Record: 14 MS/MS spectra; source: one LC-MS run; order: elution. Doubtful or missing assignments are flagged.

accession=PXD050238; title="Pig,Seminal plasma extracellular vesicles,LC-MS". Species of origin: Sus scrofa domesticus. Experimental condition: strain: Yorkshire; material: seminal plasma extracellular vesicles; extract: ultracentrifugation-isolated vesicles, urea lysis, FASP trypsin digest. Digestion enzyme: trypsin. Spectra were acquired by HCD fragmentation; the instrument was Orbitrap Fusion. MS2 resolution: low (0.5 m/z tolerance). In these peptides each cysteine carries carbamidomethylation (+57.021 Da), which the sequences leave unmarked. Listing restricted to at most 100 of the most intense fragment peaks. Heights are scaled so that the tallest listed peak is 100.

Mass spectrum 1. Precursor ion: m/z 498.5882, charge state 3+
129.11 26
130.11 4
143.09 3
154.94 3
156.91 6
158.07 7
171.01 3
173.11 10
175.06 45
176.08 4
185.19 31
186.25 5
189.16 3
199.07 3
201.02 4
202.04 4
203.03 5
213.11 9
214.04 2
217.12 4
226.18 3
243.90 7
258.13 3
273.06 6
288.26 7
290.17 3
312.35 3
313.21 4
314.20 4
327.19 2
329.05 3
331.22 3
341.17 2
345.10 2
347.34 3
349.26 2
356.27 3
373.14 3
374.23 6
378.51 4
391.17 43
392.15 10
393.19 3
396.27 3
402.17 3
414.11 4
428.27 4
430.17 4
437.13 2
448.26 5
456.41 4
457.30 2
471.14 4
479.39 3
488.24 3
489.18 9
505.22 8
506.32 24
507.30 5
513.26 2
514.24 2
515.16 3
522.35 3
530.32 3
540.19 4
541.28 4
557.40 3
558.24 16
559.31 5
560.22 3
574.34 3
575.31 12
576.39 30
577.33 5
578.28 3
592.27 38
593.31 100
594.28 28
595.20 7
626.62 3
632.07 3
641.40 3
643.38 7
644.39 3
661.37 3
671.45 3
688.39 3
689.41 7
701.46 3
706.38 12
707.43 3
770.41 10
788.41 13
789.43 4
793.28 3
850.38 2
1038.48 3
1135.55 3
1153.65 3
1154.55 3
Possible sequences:
  VIKDTSGSISN(+0.98)TDR, 99%
Elemental formula: C60H104N18O26
Peak identities: 593.31 [y5], 175.06 [y1], 391.17 [y3], 185.19 [a2], 594.28 [y5 isotope], 506.32 [y4], 788.41 [b8], 706.38 [y6], 575.31 [y5-H2O], 392.15 [y3 isotope], 770.41 [b8-H2O], 489.18 [y4-NH3], 213.11 [b2], 158.07 [y1-NH3], 507.30 [y4 isotope], 789.43 [b8 isotope], 313.21 [a3], 290.17 [y2], 707.43 [y6 isotope], 641.40 [y12²⁺], 488.24 [y4-H2O], 701.46 [b7], 1038.48 [y10], 793.28 [y7], 557.40 [b5], 373.14 [y3-H2O], 341.17 [b3], 850.38 [y8]

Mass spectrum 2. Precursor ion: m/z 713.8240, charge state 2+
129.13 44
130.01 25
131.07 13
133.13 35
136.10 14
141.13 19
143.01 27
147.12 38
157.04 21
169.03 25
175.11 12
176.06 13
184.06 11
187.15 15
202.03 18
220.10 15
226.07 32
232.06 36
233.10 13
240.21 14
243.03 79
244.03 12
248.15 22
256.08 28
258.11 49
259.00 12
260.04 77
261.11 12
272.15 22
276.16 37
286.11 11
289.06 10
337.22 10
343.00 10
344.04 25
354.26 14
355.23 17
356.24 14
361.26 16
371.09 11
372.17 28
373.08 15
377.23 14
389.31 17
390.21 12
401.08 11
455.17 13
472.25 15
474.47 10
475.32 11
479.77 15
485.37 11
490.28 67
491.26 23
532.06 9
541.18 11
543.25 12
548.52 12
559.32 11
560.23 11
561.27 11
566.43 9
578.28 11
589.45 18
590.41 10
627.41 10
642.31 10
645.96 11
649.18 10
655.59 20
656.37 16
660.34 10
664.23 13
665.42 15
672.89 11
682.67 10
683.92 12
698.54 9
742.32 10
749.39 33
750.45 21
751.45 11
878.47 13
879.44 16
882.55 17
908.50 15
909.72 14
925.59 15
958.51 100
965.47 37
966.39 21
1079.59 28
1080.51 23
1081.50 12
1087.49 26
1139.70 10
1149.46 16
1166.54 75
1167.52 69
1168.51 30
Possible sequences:
  VCSNSECVTIEK picked at isotope +1, 98%
Elemental formula: C56H96N16O23S2
Peak identities: 260.04 [b2], 1166.54 [y10], 1167.52 [y10 isotope], 490.28 [y4], 258.11 [y2-H2O], 129.13 [y1-H2O], 147.12 [y1], 965.47 [y8], 276.16 [y2], 232.06 [a2], 749.39 [y6], 1079.59 [y9], 372.17 [y3-NH3], 491.26 [y4 isotope], 1080.51 [y9 isotope], 966.39 [y8 isotope], 589.45 [y5], 389.31 [y3], 472.25 [y4-H2O], 878.47 [y7]

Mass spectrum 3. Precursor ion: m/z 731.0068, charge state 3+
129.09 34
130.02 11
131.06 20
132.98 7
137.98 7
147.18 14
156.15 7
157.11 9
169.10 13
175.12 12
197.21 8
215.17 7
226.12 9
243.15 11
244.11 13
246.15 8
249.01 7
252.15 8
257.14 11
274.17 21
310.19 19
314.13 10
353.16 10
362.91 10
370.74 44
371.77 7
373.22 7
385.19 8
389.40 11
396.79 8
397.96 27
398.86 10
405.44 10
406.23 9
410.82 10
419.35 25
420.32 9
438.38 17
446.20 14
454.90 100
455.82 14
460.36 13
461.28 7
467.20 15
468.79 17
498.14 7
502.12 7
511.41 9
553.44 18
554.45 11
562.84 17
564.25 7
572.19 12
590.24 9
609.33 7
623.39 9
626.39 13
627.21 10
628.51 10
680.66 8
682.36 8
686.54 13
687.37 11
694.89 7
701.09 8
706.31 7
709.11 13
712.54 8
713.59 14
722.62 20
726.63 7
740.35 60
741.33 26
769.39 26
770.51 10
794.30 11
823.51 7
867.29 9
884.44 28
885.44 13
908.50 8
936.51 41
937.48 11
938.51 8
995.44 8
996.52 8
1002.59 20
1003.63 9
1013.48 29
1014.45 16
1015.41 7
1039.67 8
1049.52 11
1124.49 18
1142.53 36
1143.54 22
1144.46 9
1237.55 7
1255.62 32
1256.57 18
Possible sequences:
  LCNTHNPVIEEN(+0.98)SEDKYK, 98%
Elemental formula: C92H143N25O35S
Organism: Sus scrofa
Peak identities: 740.35 [b6], 370.74 [b6²⁺], 936.51 [b8], 1142.53 [y9], 129.09 [y1-H2O], 1255.62 [y10], 1013.48 [y8], 884.44 [y7], 741.33 [b6 isotope], 769.39 [y6], 419.35 [b7²⁺ or y10³⁺], 1143.54 [y9 isotope], 274.17 [b2], 310.19 [y2], 553.44 [y4], 1256.57 [y10 isotope], 468.79 [b8²⁺], 438.38 [y3], 1014.45 [y8 isotope], 147.18 [y1], 885.44 [y7 isotope], 626.39 [b5], 1049.52 [b9], 937.48 [b8 isotope], 770.51 [y6 isotope], 628.51 [y10²⁺], 995.44 [y8-H2O], 682.36 [y5], 246.15 [a2], 908.50 [a8], 385.19 [y6²⁺], 1039.67 [y17²⁺], 1237.55 [y10-H2O], 609.33 [b5-NH3], 726.63 [y12²⁺]

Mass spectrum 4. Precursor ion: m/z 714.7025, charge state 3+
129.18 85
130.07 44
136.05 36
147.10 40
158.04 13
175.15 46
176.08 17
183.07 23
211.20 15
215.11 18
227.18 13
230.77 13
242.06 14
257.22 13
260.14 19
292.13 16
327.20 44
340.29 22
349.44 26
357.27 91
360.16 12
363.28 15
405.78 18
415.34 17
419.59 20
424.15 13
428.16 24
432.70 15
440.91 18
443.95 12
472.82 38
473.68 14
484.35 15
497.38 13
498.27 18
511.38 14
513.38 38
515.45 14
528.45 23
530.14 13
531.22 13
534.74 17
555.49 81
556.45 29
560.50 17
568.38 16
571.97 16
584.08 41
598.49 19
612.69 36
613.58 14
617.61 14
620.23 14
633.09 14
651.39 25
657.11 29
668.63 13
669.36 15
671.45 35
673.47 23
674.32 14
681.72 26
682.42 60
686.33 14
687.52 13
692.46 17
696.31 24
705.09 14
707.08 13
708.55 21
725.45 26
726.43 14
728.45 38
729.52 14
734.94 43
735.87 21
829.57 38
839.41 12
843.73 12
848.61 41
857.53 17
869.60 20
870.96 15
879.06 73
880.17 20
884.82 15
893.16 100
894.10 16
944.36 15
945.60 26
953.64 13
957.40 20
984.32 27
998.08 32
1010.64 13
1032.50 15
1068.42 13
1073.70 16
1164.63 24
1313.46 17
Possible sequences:
  RRKPDEVLDDEDTGSAPLK picked at isotope +1, 99%
Elemental formula: C89H149N27O34
Organism: Sus scrofa
Peak identities: 893.16 [b16²⁺], 357.27 [y3], 129.18 [a1 or y1-H2O], 555.49 [b9²⁺], 327.20 [b5²⁺], 734.94 [b12²⁺], 848.61 [b15-H2O²⁺], 147.10 [y1], 612.69 [b10²⁺], 998.08 [b18²⁺], 428.16 [y4], 673.47 [y7], 708.55 [prec-H2O³⁺], 260.14 [y2], 498.27 [y5-NH3 or b8²⁺], 857.53 [b15²⁺], 1032.50 [y10], 515.45 [y5]

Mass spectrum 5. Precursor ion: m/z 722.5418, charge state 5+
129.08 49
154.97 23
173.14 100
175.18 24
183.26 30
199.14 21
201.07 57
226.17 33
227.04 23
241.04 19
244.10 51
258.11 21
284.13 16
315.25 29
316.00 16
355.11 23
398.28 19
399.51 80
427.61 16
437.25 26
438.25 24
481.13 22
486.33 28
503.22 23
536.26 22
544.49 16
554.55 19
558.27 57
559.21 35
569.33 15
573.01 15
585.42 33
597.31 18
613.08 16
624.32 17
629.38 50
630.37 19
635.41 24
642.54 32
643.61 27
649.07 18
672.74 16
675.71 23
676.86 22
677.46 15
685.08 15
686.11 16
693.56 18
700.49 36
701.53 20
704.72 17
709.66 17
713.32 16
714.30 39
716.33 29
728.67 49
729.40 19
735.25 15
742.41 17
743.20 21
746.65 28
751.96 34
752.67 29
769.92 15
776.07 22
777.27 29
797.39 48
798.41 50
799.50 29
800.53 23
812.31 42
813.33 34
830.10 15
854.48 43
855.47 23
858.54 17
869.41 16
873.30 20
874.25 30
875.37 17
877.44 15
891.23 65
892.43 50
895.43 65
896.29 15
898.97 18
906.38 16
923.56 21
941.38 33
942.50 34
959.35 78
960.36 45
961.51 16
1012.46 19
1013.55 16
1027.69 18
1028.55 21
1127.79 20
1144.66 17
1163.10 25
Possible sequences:
  AEPEQTEGAEGKQETPKDAEQEAAAASGPAAGGEAPK picked at isotope +1, 90%
Elemental formula: C148H235N43O62
Organism: Sus scrofa
Peak identities: 173.14 [a2], 201.07 [b2], 558.27 [y6], 244.10 [y2], 629.38 [y7], 129.08 [y1-H2O], 797.39 [y9], 854.48 [y10], 700.49 [y8], 751.96 [y24³⁺ or b21³⁺], 226.17 [y2-H2O], 941.38 [y11], 315.25 [y3], 855.47 [y10 isotope], 1127.79 [b21²⁺], 701.53 [y8 isotope], 630.37 [y7 isotope], 1012.46 [y12]

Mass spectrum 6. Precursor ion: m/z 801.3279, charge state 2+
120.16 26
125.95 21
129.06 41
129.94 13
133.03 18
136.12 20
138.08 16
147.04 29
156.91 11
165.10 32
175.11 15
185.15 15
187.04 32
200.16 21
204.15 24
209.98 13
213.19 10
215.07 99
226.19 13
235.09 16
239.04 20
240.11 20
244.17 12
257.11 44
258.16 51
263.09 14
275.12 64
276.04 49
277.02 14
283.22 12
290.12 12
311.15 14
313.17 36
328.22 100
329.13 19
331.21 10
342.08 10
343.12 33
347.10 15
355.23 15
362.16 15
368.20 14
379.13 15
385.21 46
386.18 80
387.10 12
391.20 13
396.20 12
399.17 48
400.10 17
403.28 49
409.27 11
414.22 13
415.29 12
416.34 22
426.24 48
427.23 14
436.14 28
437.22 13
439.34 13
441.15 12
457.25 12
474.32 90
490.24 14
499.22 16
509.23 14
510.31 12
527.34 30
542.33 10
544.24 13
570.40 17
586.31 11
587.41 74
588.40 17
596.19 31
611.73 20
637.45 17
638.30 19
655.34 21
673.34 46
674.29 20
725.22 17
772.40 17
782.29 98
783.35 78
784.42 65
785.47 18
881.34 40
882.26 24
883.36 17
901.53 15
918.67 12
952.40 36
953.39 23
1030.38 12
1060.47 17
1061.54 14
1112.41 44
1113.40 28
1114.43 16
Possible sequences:
  VN(+0.98)FQCAVGECCEK, 90%
Elemental formula: C64H100N18O24S3
Organism: Sus scrofa
Peak identities: 215.07 [b2], 782.29 [y6], 1112.41 [y9], 129.06 [y1-H2O], 881.34 [y7], 952.40 [y8], 187.04 [a2], 596.19 [y4], 147.04 [y1], 1113.40 [y9 isotope], 436.14 [y3], 120.16 [Imm-F], 882.26 [y7 isotope], 953.39 [y8 isotope], 725.22 [y5], 362.16 [b3], 490.24 [b4], 441.15 [y7²⁺]

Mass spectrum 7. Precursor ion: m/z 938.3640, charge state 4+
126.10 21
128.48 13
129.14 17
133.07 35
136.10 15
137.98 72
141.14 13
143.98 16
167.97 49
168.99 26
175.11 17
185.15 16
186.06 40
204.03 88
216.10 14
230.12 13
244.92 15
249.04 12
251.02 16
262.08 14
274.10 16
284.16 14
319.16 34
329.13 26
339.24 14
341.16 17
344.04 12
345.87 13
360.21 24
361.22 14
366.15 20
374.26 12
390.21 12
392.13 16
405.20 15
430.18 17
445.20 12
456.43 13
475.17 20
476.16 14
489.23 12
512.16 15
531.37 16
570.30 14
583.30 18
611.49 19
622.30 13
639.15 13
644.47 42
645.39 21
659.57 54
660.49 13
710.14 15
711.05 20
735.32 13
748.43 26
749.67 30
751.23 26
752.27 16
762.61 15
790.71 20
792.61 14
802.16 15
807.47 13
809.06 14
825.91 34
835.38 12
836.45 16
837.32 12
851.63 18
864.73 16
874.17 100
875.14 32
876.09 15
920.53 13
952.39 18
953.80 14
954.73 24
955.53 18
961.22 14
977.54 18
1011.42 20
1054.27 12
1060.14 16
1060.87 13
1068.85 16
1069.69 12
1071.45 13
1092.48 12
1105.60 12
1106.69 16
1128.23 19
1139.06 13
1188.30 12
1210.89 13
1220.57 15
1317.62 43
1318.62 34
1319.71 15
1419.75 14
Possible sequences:
  LDDEDYLCEDGCQNN(+0.98)CPACTPDQTQHYEGSR picked at isotope +2, 70%
  LDDEDYLCEDGCQN(+0.98)NCPACTPDQTQHYEGSR picked at isotope +2, 10%
  LDDEDYLCEDGCQNNCPACTPDQ(+0.98)TQHYEGSR picked at isotope +2, 5%
Organism: Sus scrofa
Peak identities (top candidate): 874.17 [y15²⁺], 659.57 [y11²⁺], 1317.62 [y11], 319.16 [y3], 1318.62 [y11 isotope], 748.43 [y6], 751.23 [b6], 1011.42 [y17²⁺], 977.54 [y8], 175.11 [y1], 752.27 [b6 isotope], 1220.57 [y10], 136.10 [Imm-Y], 262.08 [y2], 570.30 [b5-H2O], 344.04 [b3], 1105.60 [y9]

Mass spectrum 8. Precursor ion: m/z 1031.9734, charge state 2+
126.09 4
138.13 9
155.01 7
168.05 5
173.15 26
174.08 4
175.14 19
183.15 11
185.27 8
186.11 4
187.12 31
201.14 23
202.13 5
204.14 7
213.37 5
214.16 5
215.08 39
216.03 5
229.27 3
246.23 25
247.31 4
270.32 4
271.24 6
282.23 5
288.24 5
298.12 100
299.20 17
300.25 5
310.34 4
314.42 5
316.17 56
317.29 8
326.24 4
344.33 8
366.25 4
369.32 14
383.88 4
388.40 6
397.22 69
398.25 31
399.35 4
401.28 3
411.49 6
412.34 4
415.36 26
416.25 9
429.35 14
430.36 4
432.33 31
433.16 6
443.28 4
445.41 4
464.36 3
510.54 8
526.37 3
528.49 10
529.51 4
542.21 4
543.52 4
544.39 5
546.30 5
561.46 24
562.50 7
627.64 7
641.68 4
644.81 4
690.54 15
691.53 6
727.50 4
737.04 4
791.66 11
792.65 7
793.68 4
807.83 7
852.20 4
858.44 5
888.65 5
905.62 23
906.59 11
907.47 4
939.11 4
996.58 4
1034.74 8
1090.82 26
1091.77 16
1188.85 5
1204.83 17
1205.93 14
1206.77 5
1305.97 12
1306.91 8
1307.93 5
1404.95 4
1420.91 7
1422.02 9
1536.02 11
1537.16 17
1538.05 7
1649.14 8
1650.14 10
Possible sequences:
  DVTVLDNTN(+0.98)GQNTEEWAR, 60%
  DVTVLDNTNGQN(+0.98)TEEWAR, 20%
  DVTVLDNTNGQ(+0.98)NTEEWAR, 20%
Same sequence; the site is what is uncertain.
Peak identities (top candidate): 298.12 [b3-H2O], 397.22 [b4-H2O], 316.17 [b3], 215.08 [b2], 187.12 [a2], 432.33 [y3], 415.36 [b4], 1090.82 [y9], 246.23 [y2], 561.46 [y4], 905.62 [y7], 175.14 [y1], 1091.77 [y9 isotope], 690.54 [y5], 906.59 [y7 isotope], 1536.02 [y13], 791.66 [y6], 528.49 [b5], 416.25 [b4 isotope], 510.54 [b5-H2O], 1420.91 [y12], 562.50 [y4 isotope], 691.53 [y5 isotope], 433.16 [y3 isotope], 544.39 [y4-NH3], 858.44 [b8], 888.65 [y7-NH3], 288.24 [a3], 543.52 [y4-H2O], 529.51 [b5 isotope], 229.27 [y2-NH3]

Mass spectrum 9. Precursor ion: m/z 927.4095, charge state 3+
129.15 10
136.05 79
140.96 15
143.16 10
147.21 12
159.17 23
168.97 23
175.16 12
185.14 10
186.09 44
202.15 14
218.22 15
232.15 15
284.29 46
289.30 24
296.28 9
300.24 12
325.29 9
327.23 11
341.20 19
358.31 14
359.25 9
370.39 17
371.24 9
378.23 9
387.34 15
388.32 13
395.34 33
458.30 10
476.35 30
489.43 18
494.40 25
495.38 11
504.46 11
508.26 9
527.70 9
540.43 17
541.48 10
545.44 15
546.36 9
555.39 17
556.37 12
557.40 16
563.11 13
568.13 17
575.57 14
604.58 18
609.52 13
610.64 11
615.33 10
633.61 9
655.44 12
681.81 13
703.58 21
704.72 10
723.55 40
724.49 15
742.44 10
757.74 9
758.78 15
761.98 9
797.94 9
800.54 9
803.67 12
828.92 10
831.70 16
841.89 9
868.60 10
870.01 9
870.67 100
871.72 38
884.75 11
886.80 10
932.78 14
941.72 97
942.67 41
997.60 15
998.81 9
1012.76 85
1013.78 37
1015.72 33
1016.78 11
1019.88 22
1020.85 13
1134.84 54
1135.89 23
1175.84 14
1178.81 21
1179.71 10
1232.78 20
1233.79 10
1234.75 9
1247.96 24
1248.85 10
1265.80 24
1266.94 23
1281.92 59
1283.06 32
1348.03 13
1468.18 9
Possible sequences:
  LSTEHSSGSEYSPADGYAAFNN(+0.98)VYGR, 90%
  LSTEHSSGSEYSPADGYAAFN(+0.98)NVYGR, 5%
Same sequence; the site is what is uncertain.
Elemental formula: C120H170N32O45
Peak identities (top candidate): 870.67 [y7], 941.72 [y8], 1012.76 [y9], 1281.92 [y24-H2O²⁺], 942.67 [y8 isotope], 723.55 [y6], 871.72 [y7 isotope], 1013.78 [y9 isotope], 395.34 [y3], 1015.72 [b10], 494.40 [y4], 1265.80 [b12], 1266.94 [b12 isotope], 1178.81 [b11], 1232.78 [y11], 724.49 [y6 isotope], 758.78 [y14²⁺], 1175.84 [y10 or y22²⁺], 609.52 [y5], 803.67 [b16²⁺], 1016.78 [b10 isotope], 495.38 [y4 isotope], 1233.79 [y11 isotope], 868.60 [b9-H2O], 1179.71 [b11 isotope], 633.61 [b12²⁺]

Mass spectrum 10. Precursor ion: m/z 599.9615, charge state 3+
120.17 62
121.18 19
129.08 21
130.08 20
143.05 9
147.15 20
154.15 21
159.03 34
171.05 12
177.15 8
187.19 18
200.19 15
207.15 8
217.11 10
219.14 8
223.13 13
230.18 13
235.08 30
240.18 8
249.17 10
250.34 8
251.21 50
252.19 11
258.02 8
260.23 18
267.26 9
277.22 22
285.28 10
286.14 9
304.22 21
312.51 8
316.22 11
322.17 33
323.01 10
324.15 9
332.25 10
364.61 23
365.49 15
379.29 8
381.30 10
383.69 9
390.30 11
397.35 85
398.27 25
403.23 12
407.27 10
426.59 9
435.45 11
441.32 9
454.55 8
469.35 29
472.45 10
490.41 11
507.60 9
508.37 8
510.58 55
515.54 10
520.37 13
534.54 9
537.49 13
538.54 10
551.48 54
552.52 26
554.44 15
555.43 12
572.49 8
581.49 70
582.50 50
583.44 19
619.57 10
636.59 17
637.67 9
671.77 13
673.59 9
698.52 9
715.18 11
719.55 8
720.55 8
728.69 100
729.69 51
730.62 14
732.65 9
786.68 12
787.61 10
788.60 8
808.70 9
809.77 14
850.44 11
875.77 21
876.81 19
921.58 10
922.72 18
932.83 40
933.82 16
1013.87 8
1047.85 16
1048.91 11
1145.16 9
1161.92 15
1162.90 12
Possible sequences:
  VSM(+15.99)SSQNDGFFAIHLK picked at isotope +1, 99%
Elemental formula: C79H121N21O25S
Peak identities: 728.69 [y6], 397.35 [y3], 581.49 [y5 or y10²⁺], 120.17 [Imm-F], 510.58 [y4], 729.69 [y6 isotope], 932.83 [y8], 398.27 [y3 isotope], 875.77 [y7], 147.15 [y1], 260.23 [y2], 187.19 [b2], 636.59 [b6 or y11-H2O²⁺], 933.82 [y8 isotope], 1047.85 [y9], 1161.92 [y10], 1162.90 [y10 isotope], 1048.91 [y9 isotope], 490.41 [b5-H2O], 732.65 [y13²⁺ or b7-H2O]

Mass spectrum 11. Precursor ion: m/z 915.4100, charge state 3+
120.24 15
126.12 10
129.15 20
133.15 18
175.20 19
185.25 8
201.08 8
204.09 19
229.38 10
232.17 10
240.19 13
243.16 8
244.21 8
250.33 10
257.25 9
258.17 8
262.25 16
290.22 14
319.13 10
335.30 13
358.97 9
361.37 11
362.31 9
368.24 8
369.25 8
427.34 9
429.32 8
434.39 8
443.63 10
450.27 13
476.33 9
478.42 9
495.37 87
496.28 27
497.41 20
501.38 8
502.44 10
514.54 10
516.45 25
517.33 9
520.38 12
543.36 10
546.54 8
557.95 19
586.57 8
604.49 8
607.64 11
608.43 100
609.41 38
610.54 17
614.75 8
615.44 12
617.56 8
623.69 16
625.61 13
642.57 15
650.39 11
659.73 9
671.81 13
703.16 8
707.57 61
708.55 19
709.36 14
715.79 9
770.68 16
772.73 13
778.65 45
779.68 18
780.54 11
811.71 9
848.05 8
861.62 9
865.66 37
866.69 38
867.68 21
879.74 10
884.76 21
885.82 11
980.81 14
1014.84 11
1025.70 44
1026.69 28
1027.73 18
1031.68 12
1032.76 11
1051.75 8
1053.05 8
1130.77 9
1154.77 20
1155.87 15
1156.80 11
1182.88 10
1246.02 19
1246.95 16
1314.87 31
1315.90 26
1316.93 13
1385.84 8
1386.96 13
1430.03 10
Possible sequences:
  KEQQQQNFVDLACECSAVICCR picked at isotope +1, 99%
Elemental formula: C110H179N35O39S4
Peak identities: 608.43 [y4], 495.37 [y3], 707.57 [y5], 778.65 [y6], 1025.70 [y8], 609.41 [y4 isotope], 866.69 [b7-H2O], 865.66 [y7], 1314.87 [y10], 1026.69 [y8 isotope], 496.28 [y3 isotope], 1315.90 [y10 isotope], 516.45 [b8²⁺], 867.68 [b7-H2O isotope], 884.76 [b7], 1154.77 [y9], 175.20 [y1], 708.55 [y5 isotope], 1246.02 [b10], 779.68 [y6 isotope], 1246.95 [b10 isotope], 623.69 [b10²⁺], 770.68 [b6], 642.57 [b5], 1155.87 [y9 isotope], 120.24 [Imm-F], 335.30 [y2], 625.61 [b5-NH3], 1031.68 [b8], 885.82 [b7 isotope], 1430.03 [b12], 514.54 [b4], 1130.77 [b9], 715.79 [b12²⁺], 478.42 [y3-NH3], 1385.84 [y11], 1051.75 [y17²⁺], 848.05 [y14-H2O²⁺]

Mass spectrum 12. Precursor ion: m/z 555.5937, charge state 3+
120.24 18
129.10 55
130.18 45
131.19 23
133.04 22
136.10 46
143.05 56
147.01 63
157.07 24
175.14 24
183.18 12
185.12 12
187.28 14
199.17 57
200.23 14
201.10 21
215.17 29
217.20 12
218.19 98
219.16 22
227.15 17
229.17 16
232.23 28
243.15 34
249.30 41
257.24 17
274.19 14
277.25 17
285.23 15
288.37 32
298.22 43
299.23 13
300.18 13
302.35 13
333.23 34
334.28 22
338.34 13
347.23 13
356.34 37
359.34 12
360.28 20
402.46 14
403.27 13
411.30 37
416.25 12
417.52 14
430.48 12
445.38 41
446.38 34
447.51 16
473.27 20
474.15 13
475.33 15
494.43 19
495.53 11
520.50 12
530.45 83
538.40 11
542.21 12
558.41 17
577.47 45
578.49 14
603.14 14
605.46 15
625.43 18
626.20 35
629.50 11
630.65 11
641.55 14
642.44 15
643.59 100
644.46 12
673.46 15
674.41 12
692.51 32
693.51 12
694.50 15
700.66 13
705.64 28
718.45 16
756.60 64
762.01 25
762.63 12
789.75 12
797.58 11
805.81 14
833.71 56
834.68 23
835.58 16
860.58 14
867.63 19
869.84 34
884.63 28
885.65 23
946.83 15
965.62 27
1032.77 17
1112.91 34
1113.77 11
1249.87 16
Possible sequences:
  AALCHFCIDMLN(+0.98)AK, 99%
Elemental formula: C71H113N19O21S3
Peak identities: 218.19 [y2], 147.01 [y1], 143.05 [b2], 129.10 [y1-H2O], 577.47 [y5], 333.23 [y3], 692.51 [y6], 705.64 [y11²⁺], 965.62 [y8], 762.01 [y12²⁺], 120.24 [Imm-F], 625.43 [y10²⁺], 277.25 [b5²⁺], 860.58 [b7], 578.49 [y5 isotope], 693.51 [y6 isotope], 416.25 [b4], 797.58 [y13²⁺]

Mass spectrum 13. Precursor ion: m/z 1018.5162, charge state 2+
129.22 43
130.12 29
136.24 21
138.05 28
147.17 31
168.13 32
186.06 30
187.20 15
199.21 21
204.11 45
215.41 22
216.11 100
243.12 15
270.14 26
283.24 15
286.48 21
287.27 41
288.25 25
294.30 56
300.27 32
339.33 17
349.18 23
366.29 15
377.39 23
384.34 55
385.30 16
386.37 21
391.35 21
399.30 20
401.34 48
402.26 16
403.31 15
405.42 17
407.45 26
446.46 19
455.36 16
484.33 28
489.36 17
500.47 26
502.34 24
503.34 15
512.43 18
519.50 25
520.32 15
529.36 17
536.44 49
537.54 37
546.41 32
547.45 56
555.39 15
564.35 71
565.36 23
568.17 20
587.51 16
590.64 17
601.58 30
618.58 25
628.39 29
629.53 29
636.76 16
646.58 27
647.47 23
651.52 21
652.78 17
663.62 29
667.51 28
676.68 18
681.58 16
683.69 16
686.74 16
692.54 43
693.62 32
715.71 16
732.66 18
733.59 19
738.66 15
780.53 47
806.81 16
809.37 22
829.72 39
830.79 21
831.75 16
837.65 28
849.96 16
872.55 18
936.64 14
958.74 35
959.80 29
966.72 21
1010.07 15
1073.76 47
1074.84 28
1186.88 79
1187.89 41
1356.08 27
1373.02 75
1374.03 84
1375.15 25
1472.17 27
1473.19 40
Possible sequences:
  TNANYVSVLDEHGVEIFK picked at isotope +1, 99%
Elemental formula: C91H139N23O30
Organism: Sus scrofa
Peak identities: 216.11 [b2], 1186.88 [y10], 1373.02 [y12], 564.35 [b5], 294.30 [y2], 547.45 [b5-NH3], 384.34 [b4-NH3], 536.44 [y4], 401.34 [b4], 1073.76 [y9], 129.22 [y1-H2O], 692.54 [y6], 1187.89 [y10 isotope], 287.27 [b3], 829.72 [y7], 958.74 [y8], 546.41 [b5-H2O], 147.17 [y1], 1074.84 [y9 isotope], 407.45 [y3], 270.14 [b3-NH3], 618.58 [y5-NH3], 519.50 [y4-NH3], 565.36 [b5 isotope], 136.24 [Imm-Y], 830.79 [y7 isotope], 199.21 [b2-NH3], 733.59 [b7-NH3], 402.26 [b4 isotope], 385.30 [b4-NH3 isotope]

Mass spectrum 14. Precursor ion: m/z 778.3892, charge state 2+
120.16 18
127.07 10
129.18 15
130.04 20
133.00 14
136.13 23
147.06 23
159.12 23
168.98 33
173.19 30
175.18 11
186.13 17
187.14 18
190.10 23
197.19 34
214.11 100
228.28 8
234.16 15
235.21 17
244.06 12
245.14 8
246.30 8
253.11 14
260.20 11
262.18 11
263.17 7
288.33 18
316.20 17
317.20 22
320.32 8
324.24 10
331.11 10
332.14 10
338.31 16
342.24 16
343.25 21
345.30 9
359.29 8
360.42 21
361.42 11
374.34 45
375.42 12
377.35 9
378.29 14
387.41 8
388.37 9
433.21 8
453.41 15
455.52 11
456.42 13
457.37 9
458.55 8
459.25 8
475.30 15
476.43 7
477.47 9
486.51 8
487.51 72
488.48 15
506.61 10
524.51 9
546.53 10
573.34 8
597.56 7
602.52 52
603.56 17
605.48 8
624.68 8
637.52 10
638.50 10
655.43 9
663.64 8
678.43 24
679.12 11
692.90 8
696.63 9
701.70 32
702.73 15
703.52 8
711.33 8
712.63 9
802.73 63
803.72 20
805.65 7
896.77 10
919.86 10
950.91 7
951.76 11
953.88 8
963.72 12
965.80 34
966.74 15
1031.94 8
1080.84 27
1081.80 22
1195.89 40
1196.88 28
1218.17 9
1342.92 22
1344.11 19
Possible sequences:
  VNFDDYTVN(+0.98)LGGLK, 98%
Elemental formula: C70H106N16O24
Peak identities: 214.11 [b2], 487.51 [y5], 802.73 [y8], 602.52 [y6], 374.34 [y4], 1195.89 [y11], 965.80 [y9], 197.19 [b2-NH3], 701.70 [y7], 1196.88 [y11 isotope], 1080.84 [y10], 136.13 [Imm-Y], 1081.80 [y10 isotope], 1342.92 [y12], 343.25 [b3-H2O], 803.72 [y8 isotope], 1344.11 [y12 isotope], 120.16 [Imm-F], 603.56 [y6 isotope], 702.73 [y7 isotope], 966.74 [y9 isotope], 488.48 [y5 isotope], 375.42 [y4 isotope], 459.25 [b4-NH3], 573.34 [b5-H2O]